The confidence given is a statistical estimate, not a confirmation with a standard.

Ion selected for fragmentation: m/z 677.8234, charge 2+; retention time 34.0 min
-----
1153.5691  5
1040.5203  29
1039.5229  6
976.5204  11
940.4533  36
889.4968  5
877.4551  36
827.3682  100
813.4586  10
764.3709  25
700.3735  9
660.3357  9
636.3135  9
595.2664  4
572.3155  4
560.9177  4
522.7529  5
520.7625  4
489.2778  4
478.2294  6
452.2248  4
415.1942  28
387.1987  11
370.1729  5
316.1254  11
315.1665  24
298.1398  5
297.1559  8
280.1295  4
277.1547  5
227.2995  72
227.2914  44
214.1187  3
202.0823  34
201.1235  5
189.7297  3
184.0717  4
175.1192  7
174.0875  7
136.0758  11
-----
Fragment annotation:
m/z 175.1192: y1
m/z 452.2248: y3
m/z 827.3682: y6
m/z 940.4533: y7
m/z 1039.5229: y8
m/z 1153.5691: y9
m/z 202.0823: b2
m/z 316.1254: b3
m/z 415.1942: b4
m/z 184.0717: b2-H2O
m/z 174.0875: a2
m/z 387.1987: a4
m/z 214.1187: NV internal
m/z 136.0758: Y immonium
Ranked matches:
* NSNVIPYDYNR: 99%
Modifications: none
Formula: C59H87N17O20
Calculated monoisotopic mass: 1353.6313 Da
Matched intensity: 43%
Protein's organism: Homo sapiens
Observed mass: 1353.632 Da
Residues whose order the peaks leave open: N1-S2, P6-D8, Y9-N10
Looks chimeric with: NSLYLQM(ox)NSLR (2+), giving b3 315.1665, b4 478.2294, y4 489.2778, y5 636.3135, y6 764.3709, y7 877.4551, y8 1040.5203

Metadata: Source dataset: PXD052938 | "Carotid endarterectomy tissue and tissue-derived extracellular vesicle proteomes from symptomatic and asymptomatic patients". The sample comes from Homo sapiens. Peptides were generated by digestion with trypsin. Which instrument and fragmentation? Orbitrap Exploris 480 and HCD.